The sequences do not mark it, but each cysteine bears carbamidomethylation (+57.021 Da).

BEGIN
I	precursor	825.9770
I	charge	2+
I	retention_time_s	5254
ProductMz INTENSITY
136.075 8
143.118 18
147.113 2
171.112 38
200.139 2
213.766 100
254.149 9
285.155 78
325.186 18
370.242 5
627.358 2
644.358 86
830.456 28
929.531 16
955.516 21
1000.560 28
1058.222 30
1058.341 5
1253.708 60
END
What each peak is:
- a2, 143.118
- y1, 147.113
- b2, 171.112
- int(PGV), 254.149
- b3, 285.155
- int(NLP), 325.186
- y13++, 627.358
- y6, 644.358
- y8, 830.456
- y9, 929.531
- y10, 1000.560
- y13, 1253.708
Rank 1: GINLPGVAVSVPALSEK (50%); GLNLPGVAVSVPALSEK (50%)
Precursor neutral mass: 1649.939 Da

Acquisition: Proteolysis was carried out with trypsin. Spectra from Q Exactive.